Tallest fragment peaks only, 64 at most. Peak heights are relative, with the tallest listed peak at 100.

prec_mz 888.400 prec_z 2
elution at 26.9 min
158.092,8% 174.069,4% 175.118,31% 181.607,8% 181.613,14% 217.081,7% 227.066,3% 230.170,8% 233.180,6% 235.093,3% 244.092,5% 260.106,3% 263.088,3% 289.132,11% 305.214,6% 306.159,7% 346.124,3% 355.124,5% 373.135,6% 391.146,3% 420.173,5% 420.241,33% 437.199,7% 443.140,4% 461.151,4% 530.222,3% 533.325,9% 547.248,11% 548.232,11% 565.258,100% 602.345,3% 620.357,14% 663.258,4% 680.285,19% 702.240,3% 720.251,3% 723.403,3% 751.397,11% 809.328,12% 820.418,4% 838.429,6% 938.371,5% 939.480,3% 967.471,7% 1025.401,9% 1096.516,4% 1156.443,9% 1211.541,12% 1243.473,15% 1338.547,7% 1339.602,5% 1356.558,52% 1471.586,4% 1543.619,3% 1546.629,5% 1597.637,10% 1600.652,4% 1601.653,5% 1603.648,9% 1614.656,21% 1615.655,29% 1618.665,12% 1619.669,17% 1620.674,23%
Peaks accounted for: 175.118 -> y1 +R; 306.159 -> y2 +M; 437.199 -> y3 +M; 565.258 -> y4 +Q; 680.285 -> y5 +D; 809.328 -> y6 +E; 938.371 -> y7 +E; 1025.401 -> y8 +S; 1156.443 -> y9 +M; 1243.473 -> y10 +S; 1356.558 -> y11 +L; 420.241 -> b1 +(tmtpro)-D; 533.325 -> b2 +L; 620.357 -> b3 +S; 751.397 -> b4 +M; 838.429 -> b5 +S; 967.471 -> b6 +E; 1096.516 -> b7 +E; 1211.541 -> b8 +D; 1339.602 -> b9 +Q; 158.092 -> y1-NH3; 289.132 -> y2-NH3; 420.173 -> y3-NH3; 547.248 -> y4-H2O; 548.232 -> y4-NH3; 663.258 -> y5-NH3; 1338.547 -> y11-H2O; 602.345 -> b3-H2O; 820.418 -> b5-H2O; 723.403 -> a4; 939.480 -> a6; 217.081 -> SE internal; 235.093 -> MM-CO internal; 244.092 -> DQ internal; 260.106 -> QM internal; 263.088 -> MM internal; 346.124 -> SEE internal; 355.124 -> EDQ-H2O internal; 373.135 -> EDQ internal; 391.146 -> QMM internal; 461.151 -> SEED internal; 305.214 -> tag ion
Proposed sequence: (tmtpro)-DLSMSEEDQMMR (99%)
Modifications: a TMTpro tag on the N-terminus
Theoretical neutral mass: 1774.7860 Da
Matched intensity: 71%
Backbone bonds with an ion: 11 of 11
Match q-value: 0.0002
From protein: E3 ubiquitin-protein ligase HUWE1 (HUWE1, Q7Z6Z7)
Taxon: Homo sapiens
Precursor neutral mass: 1774.785 Da
Residues the ladder does not order: none

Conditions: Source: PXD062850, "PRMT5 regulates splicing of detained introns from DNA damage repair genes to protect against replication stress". Organism(s): Homo sapiens. Recorded for this sample: material: Merkel cell carcinoma cells. Proteolysis: trypsin. How were the spectra acquired? On Orbitrap Eclipse, using HCD.